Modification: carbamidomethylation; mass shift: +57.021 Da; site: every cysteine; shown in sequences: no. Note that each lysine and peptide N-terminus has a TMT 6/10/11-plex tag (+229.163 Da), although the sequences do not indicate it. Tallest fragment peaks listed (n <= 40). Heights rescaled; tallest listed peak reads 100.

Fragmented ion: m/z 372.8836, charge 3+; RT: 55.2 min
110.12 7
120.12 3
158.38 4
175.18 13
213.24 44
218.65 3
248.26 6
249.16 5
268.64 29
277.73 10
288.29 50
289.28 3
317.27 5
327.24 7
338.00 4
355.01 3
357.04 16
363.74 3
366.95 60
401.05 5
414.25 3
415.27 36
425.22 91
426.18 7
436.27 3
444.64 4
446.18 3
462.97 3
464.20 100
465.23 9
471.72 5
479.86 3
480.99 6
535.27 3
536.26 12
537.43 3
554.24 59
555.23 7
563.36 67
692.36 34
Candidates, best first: {"SFVEHLR": "very high"}
Modified residues: only the fixed ones; Precursor mass error: -0.1 ppm; Bonds covered: 6 of 6; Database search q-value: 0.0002; Source protein: Uncharacterized protein (PAPYR_829, A0ABQ8UW42); Location: 677-683; Organism: Paratrimastix pyriformis; Measured neutral mass: 1115.629 Da; Stretches of unproven order: none
Fragment assignments:
110.12: imm H
120.12: imm F
175.18: y1
213.24: y3++
268.64: y4-H2O++
277.73: y4++
288.29: y2
317.27: b1
327.24: y5++
366.95: precursor-H2O+++
415.27: b5++
425.22: y3
426.18: y3 M+1
436.27: a2
446.18: b2-H2O
464.20: b2
465.23: b2 M+1
471.72: b6++
535.27: a3
536.26: y4-H2O
537.43: y4-H2O M+1
554.24: y4
555.23: y4 M+1
563.36: b3
692.36: b4

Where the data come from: Organism(s): Paratrimastix pyriformis. The sample: material: cells; tmt channels: differential centrifugation subcellular fractions (LOPIT). The peptides result from digestion with trypsin. Instrument used: Orbitrap Fusion. Fragmentation used: CID. MS2 resolution: low (0.5 m/z tolerance).